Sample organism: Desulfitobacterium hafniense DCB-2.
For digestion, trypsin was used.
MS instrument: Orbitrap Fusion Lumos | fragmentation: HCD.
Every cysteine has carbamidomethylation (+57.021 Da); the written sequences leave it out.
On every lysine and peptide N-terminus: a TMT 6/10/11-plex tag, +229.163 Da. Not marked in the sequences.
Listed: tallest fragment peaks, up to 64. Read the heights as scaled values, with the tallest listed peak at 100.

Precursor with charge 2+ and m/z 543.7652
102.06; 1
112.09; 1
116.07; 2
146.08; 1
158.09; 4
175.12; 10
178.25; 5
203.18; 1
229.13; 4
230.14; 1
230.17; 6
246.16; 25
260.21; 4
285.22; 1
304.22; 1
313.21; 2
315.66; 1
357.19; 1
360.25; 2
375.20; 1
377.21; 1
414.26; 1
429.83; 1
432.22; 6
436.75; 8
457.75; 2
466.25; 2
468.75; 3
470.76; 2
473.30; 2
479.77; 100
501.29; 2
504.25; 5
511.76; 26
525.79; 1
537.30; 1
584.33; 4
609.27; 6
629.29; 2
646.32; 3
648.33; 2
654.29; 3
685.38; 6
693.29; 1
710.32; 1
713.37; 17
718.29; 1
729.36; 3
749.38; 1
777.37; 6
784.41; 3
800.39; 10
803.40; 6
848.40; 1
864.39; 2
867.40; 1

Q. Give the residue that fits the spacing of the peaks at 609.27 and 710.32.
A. gap=101.05; residue=threonine (T); residue mass=101.05

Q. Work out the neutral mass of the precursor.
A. M = (m/z − 1.00728) × 2 = 1085.516 Da.

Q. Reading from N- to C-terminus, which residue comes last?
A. Arginine [R].

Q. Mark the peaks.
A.
m/z 175.12: y1 +R
m/z 246.16: y2 +A
m/z 375.20: y3 +E
m/z 609.27: y5 +SM[Oxidation]
m/z 710.32: y6 +T
m/z 377.21: b1 +M[Oxidation]
m/z 158.09: y1-17
m/z 229.13: y2-17
m/z 357.19: y3-18
m/z 646.32: y6-64
m/z 693.29: y6-17
m/z 414.26: b2-64
m/z 501.29: b3-64
m/z 648.33: b4-64
m/z 777.37: b5-64
m/z 848.40: b6-64
m/z 537.30: a3
m/z 511.76: p-64(2+)
m/z 102.06: imm(E)
m/z 112.09: imm(R-17)
m/z 230.17: cleaved tag

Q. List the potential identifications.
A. M[Oxidation]TSM[Oxidation]EAR
Confidence in the match: 99%

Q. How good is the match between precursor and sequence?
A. With a calculated m/z of 543.7597, the error comes to +10.1 ppm.

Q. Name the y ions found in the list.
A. y1, y2, y3, y5 and y6.

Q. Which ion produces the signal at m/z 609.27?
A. m/z 609.27 is assigned as y5, that is, the last 5 residues (SMEAR), charge 1+.